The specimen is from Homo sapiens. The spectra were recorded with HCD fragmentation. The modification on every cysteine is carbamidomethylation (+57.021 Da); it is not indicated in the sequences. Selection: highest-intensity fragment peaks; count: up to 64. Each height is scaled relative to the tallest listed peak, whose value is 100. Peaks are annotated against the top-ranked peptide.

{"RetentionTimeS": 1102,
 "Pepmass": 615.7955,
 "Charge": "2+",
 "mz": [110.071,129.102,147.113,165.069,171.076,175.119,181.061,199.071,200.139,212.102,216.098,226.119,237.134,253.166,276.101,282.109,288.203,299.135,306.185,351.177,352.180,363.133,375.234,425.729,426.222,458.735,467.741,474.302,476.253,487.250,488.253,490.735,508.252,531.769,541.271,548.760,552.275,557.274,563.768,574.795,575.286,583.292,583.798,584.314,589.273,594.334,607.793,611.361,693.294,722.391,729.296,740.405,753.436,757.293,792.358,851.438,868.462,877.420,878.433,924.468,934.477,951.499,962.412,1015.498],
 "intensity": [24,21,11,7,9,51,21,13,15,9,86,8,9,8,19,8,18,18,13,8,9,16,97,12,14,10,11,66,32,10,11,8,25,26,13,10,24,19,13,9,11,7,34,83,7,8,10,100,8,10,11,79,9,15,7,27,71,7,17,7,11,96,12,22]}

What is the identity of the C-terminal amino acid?
Arginine, R.

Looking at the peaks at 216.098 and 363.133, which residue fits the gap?
Delta = 147.035; match: methionine (M) with oxidation (residue mass 147.035).

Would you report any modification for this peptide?
Yes (oxidation on M3).

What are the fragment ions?
y1 +R: 175.119
y2 +L: 288.203
y3 +S: 375.234
y4 +V: 474.302
y5 +H: 611.361
y5++: 306.185
y6 +E: 740.405
y7 +Q: 868.462
y8 +M(ox): 1015.498
y8++: 508.252
b2 +SQ: 216.098
b3 +M(ox): 363.133
b6 +QEH: 757.293
y5-NH3: 594.334
y6-H2O: 722.391
y7-NH3: 851.438
y7-H2O++: 425.729
y7-NH3++: 426.222
y8-CH4SO: 951.499
y8-CH4SO++: 476.253
y9-NH3++: 563.768
b2-NH3: 199.071
b3-CH4SO: 299.135
b6-CH4SO: 693.294
b7-CH4SO: 792.358
a6: 729.296
prec-CH4SO++: 583.798
internal-HV: 237.134
internal-QM(ox): 276.101
imm(H): 110.071

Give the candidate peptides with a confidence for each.
SQM(ox)QEHVSLR, 0.99

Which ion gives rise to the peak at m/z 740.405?
The signal at m/z 740.405 corresponds to y6, namely the last 6 residues (EHVSLR), charge 1+.